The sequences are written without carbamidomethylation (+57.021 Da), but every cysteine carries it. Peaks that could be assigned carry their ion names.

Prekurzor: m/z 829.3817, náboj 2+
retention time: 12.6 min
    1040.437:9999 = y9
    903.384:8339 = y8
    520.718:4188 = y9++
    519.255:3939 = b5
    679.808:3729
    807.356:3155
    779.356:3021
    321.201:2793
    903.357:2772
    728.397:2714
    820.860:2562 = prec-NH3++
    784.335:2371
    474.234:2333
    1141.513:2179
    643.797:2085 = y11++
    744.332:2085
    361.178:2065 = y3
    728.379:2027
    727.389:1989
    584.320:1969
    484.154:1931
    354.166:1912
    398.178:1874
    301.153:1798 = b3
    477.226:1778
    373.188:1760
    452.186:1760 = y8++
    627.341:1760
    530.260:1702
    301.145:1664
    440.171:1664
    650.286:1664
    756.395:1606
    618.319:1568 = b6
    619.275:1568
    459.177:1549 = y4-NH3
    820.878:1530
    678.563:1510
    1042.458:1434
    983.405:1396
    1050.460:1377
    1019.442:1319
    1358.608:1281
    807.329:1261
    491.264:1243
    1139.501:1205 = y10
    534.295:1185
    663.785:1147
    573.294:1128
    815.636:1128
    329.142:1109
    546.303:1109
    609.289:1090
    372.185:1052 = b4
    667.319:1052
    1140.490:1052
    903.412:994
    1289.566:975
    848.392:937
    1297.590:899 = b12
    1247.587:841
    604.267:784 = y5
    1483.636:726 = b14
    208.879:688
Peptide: TAQAFVHPSDQDEGR [confident]
PTMs: none
Formula: C69H104N22O26
Theoretical neutral mass: 1656.7492 Da
Intensity explained: 36%
Bonds covered: 8 of 14
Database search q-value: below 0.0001
Organism: Mus musculus

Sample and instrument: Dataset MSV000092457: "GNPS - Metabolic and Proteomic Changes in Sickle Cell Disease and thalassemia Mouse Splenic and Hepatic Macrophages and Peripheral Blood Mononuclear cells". This sample is of Mus musculus origin. Sample conditions: material: spleen macrophages; health: beta-thalassemia; genotype: Hbbth3/+ (heterozygous beta1/beta2 globin deletion). Proteins were digested with trypsin. The data come from timsTOF Pro 2.